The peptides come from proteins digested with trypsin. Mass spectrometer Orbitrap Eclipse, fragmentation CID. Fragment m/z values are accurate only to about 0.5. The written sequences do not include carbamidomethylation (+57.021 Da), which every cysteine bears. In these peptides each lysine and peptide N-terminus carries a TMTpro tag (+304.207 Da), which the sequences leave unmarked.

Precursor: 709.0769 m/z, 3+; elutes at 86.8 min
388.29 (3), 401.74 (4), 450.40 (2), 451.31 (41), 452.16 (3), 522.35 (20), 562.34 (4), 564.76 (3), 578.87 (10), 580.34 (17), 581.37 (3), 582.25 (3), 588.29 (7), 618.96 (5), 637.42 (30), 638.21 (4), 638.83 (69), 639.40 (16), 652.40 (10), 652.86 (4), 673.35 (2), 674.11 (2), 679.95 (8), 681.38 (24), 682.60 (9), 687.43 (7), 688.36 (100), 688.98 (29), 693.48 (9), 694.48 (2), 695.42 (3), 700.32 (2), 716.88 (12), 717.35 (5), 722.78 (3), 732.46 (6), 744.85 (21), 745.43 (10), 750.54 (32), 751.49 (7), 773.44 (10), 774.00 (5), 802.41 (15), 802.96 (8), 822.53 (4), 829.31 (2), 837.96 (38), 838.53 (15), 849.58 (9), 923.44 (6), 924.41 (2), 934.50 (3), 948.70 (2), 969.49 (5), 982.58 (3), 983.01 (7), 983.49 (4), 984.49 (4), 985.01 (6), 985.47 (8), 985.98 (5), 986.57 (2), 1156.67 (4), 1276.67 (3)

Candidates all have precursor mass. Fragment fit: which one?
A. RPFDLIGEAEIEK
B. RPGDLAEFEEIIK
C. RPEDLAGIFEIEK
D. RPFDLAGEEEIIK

Choice C (RPEDLAGIFEIEK).

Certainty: secure, 99%
Assignments: 451.31 y1+; 452.16 y1+ isotope; 522.35 b7++; 562.34 y2-H2O+; 578.87 b8++; 580.34 y2+; 581.37 y2+ isotope; 652.40 b9++; 687.43 b3+; 693.48 y3+; 694.48 y3+ isotope; 716.88 b10++; 773.44 b11++; 802.41 b4+; 822.53 y4+; 837.96 b12++; 1156.67 b8+